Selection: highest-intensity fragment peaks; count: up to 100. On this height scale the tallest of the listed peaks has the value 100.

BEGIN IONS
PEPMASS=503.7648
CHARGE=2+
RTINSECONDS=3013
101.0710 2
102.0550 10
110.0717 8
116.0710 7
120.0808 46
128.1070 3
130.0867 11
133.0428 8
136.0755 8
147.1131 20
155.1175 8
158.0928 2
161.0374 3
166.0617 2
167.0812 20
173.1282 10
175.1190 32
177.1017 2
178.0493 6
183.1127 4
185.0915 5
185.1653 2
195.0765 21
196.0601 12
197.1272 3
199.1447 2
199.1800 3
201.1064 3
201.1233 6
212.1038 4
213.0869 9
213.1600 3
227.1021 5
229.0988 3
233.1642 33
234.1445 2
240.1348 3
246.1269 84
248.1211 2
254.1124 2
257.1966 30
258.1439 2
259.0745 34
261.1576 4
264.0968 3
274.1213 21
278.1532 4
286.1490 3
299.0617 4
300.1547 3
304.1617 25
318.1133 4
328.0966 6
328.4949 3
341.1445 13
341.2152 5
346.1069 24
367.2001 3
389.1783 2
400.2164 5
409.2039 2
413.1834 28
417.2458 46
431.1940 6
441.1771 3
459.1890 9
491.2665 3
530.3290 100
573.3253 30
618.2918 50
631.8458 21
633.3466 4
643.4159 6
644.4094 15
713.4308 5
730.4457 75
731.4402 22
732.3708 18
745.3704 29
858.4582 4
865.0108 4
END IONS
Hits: {"EM(ox)SILLER": "high"}
PTMs: oxidation on M2; Elemental formula: C42H75N11O15S; Calculated mass: 1005.5165 Da; Error: -1.4 ppm; Matched intensity: 34%; Cleavages seen: 6 of 7; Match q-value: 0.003; Neutral mass: 1005.515 Da; Order not shown by the fragments: E1-M2
Peak identities:
102.0550  a1
158.0928  y1-NH3
175.1190  y1
213.0869  b2-CH4SO
259.0745  b2-H2O
286.1490  y2-H2O
304.1617  y2
346.1069  b3-H2O
400.2164  y3-NH3
417.2458  y3
459.1890  b4-H2O
530.3290  y4
643.4159  y5
730.4457  y6

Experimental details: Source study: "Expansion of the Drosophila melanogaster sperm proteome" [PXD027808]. Sample source (organism): Drosophila melanogaster. Sample details: strain: w1118; material: sperm from seminal vesicles; time: 7 days old; medium: cornmeal medium. The sample was digested using trypsin. Data were collected on Q Exactive.